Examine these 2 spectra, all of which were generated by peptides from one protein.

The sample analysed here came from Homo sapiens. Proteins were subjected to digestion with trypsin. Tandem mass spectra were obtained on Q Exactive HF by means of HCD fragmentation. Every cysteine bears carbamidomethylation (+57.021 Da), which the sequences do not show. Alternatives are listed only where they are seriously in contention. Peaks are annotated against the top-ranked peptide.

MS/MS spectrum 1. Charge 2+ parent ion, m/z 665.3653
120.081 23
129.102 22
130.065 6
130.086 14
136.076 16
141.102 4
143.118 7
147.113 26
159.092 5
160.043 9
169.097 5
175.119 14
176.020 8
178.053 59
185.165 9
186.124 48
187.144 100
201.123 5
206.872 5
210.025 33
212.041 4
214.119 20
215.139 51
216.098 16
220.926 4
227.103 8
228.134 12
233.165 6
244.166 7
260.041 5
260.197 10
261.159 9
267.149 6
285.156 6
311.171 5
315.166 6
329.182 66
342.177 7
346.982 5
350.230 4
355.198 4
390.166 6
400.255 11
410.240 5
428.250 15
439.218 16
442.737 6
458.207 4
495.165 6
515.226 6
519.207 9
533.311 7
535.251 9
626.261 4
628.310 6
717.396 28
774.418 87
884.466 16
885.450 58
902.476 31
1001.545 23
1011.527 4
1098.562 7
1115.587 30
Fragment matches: 129.102: y(1)-H2O | 130.086: y(1)-NH3 | 147.113: y(1) | 186.124: internal-NV-CO | 187.144: a(2) | 214.119: internal-NV | 215.139: b(2) | 228.134: internal-LN | 260.197: y(2) | 285.156: internal-VQG | 311.171: b(3)-H2O | 329.182: b(3) | 342.177: internal-NVQ | 400.255: a(4) | 410.240: b(4)-H2O | 428.250: b(4) | 442.737: y(8)-H2O++ | 458.207: internal-PSCI | 533.311: y(4) | 717.396: y(6) | 774.418: y(7) | 884.466: y(8)-H2O | 885.450: y(8)-NH3 | 902.476: y(8) | 1001.545: y(9) | 1098.562: y(10)-NH3 | 1115.587: y(10)
Top candidate: TLNVQGPSCILK
Assignment confidence: 0.99
Other candidates: -

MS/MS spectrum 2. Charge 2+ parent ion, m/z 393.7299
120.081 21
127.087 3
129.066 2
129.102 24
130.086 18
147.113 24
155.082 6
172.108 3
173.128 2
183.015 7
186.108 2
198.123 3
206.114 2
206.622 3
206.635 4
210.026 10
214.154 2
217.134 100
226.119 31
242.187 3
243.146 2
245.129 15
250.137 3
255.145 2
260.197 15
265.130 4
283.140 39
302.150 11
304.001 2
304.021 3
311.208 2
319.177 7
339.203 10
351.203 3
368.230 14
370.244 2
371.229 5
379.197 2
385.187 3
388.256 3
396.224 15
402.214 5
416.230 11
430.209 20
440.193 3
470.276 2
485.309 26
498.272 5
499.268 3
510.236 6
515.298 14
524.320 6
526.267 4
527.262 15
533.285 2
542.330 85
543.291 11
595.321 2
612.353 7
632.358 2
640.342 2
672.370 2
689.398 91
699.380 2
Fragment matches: 120.081: immonium F | 127.087: internal-GP-CO | 129.102: y(1)-H2O | 130.086: y(1)-NH3 | 147.113: y(1) | 155.082: internal-GP | 198.123: internal-PQ-CO | 217.134: a(2) | 226.119: internal-PQ | 242.187: y(2)-H2O | 245.129: b(2) | 260.197: y(2) | 283.140: internal-GPQ | 302.150: b(3) | 339.203: internal-PQI | 370.244: y(3)-H2O | 371.229: y(3)-NH3 | 388.256: y(3) | 396.224: internal-GPQI | 430.209: internal-FGPQ | 485.309: y(4) | 499.268: a(5) | 510.236: b(5)-NH3 | 527.262: b(5) | 542.330: y(5) | 612.353: a(6) | 640.342: b(6) | 672.370: y(6)-NH3 | 689.398: y(6)
Top candidate: PFGPQIK
Assignment confidence: 0.99
Other candidates: -

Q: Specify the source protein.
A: Inactive protein-arginine deiminase type-6 (PADI6, Q6TGC4).

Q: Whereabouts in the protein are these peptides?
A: TLNVQGPSCILK (193-204), PFGPQIK (632-638).

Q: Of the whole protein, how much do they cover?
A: 19 of 694 residues; coverage 3%.